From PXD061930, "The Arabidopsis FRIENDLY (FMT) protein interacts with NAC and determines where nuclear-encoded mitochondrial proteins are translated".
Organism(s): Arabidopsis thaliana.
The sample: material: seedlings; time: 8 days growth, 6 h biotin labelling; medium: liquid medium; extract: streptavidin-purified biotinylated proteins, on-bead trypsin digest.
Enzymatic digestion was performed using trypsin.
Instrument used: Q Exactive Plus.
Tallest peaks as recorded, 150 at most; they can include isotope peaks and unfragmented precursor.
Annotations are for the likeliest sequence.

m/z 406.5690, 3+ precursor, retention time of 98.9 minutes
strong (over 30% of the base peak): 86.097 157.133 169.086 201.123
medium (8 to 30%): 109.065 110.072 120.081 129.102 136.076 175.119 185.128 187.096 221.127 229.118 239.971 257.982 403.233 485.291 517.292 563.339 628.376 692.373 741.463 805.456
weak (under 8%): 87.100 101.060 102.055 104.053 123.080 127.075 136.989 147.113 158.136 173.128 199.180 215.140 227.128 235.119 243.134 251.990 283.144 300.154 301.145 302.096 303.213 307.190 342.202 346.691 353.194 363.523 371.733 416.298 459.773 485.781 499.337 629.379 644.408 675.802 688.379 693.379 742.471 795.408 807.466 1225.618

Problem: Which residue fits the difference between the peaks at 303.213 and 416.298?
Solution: The distance between the peaks is 113.085, which fits the residue mass of leucine or isoleucine (L/I), 113.084.

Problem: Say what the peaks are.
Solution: 175.12 y1 +R, 303.21 y2 +K, 416.30 y3 +L, 563.34 y4 +M(+15.99), 692.37 y5 +E, 346.69 y5++, 805.46 y6 +L, 403.23 y6++, 459.77 y7++ +L, 517.29 y8++ +D, 185.13 b2 +AI, 300.15 b3 +D, 499.34 y4-CH4SO, 628.38 y5-CH4SO, 741.46 y6-CH4SO, 485.29 y8-CH4SO++, 157.13 a2, 342.20 int IDL, 86.10 L/I immonium, 102.06 E immonium, 104.05 M immonium, 87.10 L/I immonium M+1, 158.14 a2 M+1, 629.38 y5-CH4SO M+1, 693.38 y5 M+1, 742.47 y6-CH4SO M+1

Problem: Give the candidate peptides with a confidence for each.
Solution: AIDLLEM(+15.99)LKR (0.99)

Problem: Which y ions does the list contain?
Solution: y1, y2, y3, y4, y5, y6, y7 and y8.